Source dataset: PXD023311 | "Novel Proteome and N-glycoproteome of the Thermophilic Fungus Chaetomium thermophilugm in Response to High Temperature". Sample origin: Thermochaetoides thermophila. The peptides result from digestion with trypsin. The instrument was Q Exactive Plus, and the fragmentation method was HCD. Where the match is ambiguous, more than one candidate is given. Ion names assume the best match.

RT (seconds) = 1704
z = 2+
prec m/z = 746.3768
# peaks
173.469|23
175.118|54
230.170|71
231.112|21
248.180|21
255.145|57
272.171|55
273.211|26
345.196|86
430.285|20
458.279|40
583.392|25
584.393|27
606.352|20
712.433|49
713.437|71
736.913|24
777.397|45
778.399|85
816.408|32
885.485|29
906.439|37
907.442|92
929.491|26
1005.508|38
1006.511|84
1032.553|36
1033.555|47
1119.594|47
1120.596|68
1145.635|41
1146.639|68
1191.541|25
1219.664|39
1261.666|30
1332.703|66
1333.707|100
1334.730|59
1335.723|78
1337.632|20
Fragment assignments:
175.118,y1 +R
1191.541,y9
816.408,b5
929.491,b6 +L
273.211,a1
230.170,cleaved tag
Sequences that fit:
1. (+229.16)-AWAEELMQER, strong, 90%
Mods: a TMT 6/10/11-plex tag on the N-terminus
Molecular formula: C62[13C]4H103N16[15N]O20S
Calculated monoisotopic mass: 1490.7391 Da
Explained intensity: 12%
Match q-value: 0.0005
Protein: 5'-deoxynucleotidase (CTHT_0036300, G0S7B9)
Protein positions: 215-224
Protein's organism: Chaetomium thermophilum
Precursor neutral mass: 1490.739 Da
Residues the ladder does not order: W2-E5, M7-E9
Looks chimeric with: (+229.16)-DLFGDEVIVPR/2 at m/z 744.92, with y2 272.171, b2 458.279, y5 583.392, y6 712.433, b5 777.397, b6 906.439, b7 1005.508